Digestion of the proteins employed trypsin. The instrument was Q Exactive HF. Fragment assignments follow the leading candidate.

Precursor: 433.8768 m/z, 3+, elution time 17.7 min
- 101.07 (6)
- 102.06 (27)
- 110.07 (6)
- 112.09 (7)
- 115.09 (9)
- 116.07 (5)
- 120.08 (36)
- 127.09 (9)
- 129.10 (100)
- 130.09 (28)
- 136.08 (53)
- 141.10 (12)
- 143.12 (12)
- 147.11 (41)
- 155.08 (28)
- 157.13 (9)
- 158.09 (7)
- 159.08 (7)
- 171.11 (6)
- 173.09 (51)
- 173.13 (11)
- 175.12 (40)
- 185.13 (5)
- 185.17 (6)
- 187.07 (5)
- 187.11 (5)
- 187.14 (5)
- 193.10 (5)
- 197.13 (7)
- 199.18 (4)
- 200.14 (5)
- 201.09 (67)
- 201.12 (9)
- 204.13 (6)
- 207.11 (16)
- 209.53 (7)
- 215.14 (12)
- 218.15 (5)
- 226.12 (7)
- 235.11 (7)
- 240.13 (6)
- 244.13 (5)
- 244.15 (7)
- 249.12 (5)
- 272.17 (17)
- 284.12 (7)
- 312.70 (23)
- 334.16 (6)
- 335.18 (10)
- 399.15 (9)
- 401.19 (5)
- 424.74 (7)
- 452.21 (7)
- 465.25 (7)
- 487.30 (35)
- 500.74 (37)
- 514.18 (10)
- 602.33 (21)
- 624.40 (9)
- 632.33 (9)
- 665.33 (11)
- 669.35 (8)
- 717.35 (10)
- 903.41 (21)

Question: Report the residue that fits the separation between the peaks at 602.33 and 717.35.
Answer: Subtraction gives 115.02, which matches the residue mass of aspartate (D) (115.03).

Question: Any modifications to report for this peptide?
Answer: Yes (deamidation on Q6 and deamidation on N8).

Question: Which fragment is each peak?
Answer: imm E 102.06; imm R-NH3 112.09; y1-NH3 158.09; a2 173.09; y1 175.12; b2 201.09; y4^2 244.15; y2 272.17; PGQ[+0.9840] internal 284.12; y9^3 334.16; PGQ[+0.9840]D internal 399.15; y8^2 452.21; y4 487.30; y9^2 500.74; PGQ[+0.9840]DN[+0.9840] internal 514.18; y5 602.33; y6 717.35; y8 903.41

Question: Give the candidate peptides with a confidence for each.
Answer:
* AEVPGQ[+0.9840]DN[+0.9840]SKPR (98%)